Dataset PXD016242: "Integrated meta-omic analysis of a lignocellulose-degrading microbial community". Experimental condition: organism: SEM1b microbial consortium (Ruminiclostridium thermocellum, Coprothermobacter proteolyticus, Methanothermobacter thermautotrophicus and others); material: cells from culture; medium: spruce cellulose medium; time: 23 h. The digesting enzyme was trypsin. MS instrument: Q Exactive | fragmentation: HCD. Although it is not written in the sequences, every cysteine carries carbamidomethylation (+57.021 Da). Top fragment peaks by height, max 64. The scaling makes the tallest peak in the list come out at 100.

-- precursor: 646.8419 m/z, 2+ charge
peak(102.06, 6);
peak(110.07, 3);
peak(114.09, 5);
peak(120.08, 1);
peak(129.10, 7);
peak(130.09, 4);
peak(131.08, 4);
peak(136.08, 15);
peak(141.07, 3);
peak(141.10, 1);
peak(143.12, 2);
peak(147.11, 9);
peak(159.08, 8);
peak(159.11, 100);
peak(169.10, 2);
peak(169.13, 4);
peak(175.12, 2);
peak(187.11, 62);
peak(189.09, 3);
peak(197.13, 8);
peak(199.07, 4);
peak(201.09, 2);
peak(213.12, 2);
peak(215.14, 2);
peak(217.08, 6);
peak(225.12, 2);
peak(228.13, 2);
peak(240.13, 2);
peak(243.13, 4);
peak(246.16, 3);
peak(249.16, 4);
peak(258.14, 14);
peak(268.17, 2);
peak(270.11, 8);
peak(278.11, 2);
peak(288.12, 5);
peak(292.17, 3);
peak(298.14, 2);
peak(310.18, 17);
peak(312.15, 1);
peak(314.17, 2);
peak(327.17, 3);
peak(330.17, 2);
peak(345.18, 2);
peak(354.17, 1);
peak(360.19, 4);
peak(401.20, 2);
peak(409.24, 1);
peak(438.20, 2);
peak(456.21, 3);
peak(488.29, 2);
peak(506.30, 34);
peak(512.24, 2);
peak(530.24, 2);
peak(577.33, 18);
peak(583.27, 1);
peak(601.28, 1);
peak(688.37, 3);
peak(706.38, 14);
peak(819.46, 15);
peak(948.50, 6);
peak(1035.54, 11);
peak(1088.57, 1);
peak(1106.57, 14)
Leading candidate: SVASELEAPVYK
Reliability: 99%
Precursor mass error: +2.5 ppm
Explained intensity: 92%
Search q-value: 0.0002
Protein: Trigger factor (tig, B5Y8Q5)
Location: 76-87
Protein's organism: Coprothermobacter proteolyticus
Precursor neutral mass: 1291.669 Da
Ion assignments: a2 159.11 | b2 187.11 | y4 506.30 | y5 577.33 | y2 310.18 | imm Y 136.08 | y7 819.46 | y10 1106.57 | b3 258.14 | y6 706.38 | y9 1035.54 | y1 147.11 | internal-ASE-H2O 270.11 | internal-PV 197.13 | internal-AS 159.08 | y1-H2O 129.10 | y8 948.50 | internal-SE 217.08 | imm E 102.06 | internal-ASE 288.12 | internal-EL 243.13 | internal-PV-CO 169.13 | internal-SE-H2O 199.07 | internal-PVY 360.19 | y1-NH3 130.09 | internal-AS-CO 131.08 | internal-AS-H2O 141.07 | b5-H2O 456.21 | internal-SE-CO 189.09 | b4-H2O 327.17 | y2-H2O 292.17 | y6-H2O 688.37 | internal-SEL 330.17 | internal-LEA 314.17 | internal-APV 268.17 | internal-EL-CO 215.14 | b3-H2O 240.13 | b4 345.18 | internal-ASEL 401.20 | internal-EA 201.09 | internal-EAP 298.14 | y4-H2O 488.29 | b2-H2O 169.10 | internal-EL-H2O 225.12 | y10-H2O 1088.57 | y3 409.24 | internal-SEL-H2O 312.15